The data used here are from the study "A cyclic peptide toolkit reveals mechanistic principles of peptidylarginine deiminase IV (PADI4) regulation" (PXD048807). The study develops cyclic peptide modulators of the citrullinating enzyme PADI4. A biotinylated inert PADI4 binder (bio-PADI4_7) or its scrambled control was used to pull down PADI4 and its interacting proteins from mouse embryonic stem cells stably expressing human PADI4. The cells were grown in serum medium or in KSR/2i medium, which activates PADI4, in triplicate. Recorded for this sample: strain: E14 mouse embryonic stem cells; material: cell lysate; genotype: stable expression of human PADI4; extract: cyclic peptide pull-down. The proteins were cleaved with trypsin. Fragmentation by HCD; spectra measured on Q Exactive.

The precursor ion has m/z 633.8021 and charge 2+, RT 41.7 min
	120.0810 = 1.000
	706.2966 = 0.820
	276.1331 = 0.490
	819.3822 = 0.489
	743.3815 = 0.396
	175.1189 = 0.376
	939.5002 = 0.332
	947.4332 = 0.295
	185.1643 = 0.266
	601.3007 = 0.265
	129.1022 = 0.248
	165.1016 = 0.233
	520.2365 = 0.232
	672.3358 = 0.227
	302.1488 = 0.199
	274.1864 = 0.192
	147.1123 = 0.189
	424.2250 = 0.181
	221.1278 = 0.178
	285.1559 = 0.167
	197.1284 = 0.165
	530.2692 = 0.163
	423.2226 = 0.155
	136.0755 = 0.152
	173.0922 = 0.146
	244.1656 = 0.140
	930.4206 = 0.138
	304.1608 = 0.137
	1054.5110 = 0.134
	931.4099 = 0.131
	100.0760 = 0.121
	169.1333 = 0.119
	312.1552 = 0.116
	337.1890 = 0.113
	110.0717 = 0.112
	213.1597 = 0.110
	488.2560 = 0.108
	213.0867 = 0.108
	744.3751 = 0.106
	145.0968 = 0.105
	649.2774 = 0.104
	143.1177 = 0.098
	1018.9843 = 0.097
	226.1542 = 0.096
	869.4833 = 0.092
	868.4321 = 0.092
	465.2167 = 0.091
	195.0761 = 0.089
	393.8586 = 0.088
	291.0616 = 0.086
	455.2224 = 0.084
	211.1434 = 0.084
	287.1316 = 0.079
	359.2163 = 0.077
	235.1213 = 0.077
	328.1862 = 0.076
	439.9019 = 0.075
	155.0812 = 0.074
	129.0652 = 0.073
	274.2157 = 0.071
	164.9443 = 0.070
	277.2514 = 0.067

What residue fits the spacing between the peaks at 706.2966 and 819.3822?
The match is leucine or isoleucine (L/I): gap 113.0856, residue mass 113.0841.

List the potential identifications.
ATFQLGESEER
Estimated confidence: confident, 99%

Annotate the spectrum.
immonium F at 120.0810 | a2 at 145.0968 | b2-H2O at 155.0812 | b2 at 173.0922 | y1 at 175.1189 | int(FQ) at 276.1331 | y2-NH3 at 287.1316 | b3-H2O at 302.1488 | y2 at 304.1608 | y8-H2O 2+ at 465.2167 | y4 at 520.2365 | b6-NH3 at 601.3007 | y5 at 649.2774 | y6 at 706.2966 | y7 at 819.3822 | y8-NH3 at 930.4206 | y8 at 947.4332

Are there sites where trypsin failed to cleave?
It has none.